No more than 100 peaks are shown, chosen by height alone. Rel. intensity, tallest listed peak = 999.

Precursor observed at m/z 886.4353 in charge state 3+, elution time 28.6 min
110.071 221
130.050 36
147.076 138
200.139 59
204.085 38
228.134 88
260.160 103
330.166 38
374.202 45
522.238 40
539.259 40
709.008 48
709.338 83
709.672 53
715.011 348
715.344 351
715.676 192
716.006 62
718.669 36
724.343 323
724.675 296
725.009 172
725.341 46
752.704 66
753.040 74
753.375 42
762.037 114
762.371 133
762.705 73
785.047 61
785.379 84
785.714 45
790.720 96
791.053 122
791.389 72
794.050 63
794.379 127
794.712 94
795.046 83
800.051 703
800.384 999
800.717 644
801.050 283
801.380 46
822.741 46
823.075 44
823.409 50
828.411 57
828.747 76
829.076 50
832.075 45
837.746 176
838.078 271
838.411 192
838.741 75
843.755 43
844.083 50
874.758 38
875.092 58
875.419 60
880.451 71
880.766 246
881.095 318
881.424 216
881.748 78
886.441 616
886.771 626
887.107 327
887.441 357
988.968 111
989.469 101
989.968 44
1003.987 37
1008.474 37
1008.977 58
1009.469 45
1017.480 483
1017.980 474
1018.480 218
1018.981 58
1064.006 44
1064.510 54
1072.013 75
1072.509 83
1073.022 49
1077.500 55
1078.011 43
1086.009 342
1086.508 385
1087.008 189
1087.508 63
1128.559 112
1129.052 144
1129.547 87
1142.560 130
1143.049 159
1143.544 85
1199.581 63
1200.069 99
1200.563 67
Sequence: EENKREFTEEQLRASEGHLNLQ
Match confidence: fairly high, 90%
Modifications: none; Error: -0.0 ppm; Matched intensity: 28%; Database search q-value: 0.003; Organism: Diaphorina citri; Neutral mass: 2656.284 Da; Order taken from the database: E1-E16
Annotation: 147.076 (y1), 260.160 (y2), 374.202 (y3), 988.968 (b16++), 1017.480 (b17++), 1086.009 (b18++), 1142.560 (b19++), 1199.581 (b20++), 130.050 (y1-NH3), 1008.474 (b17-H2O++), 1008.977 (b17-NH3++), 1077.500 (b18-NH3++), 880.766 (parent-NH3+++), 110.071 (immonium H), 881.095 (parent-NH3+++ iso1), 881.424 (parent-NH3+++ iso2), 989.469 (b16++ iso1), 989.968 (b16++ iso2), 1017.980 (b17++ iso1), 1018.480 (b17++ iso2), 1018.981 (b17++ iso3), 1078.011 (b18-NH3++ iso1), 1086.508 (b18++ iso1), 1087.008 (b18++ iso2), 1087.508 (b18++ iso3)

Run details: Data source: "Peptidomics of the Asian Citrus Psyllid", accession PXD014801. Organism(s): Diaphorina citri. Digestion protocol: none (no protease). These spectra were measured on Orbitrap Fusion Lumos.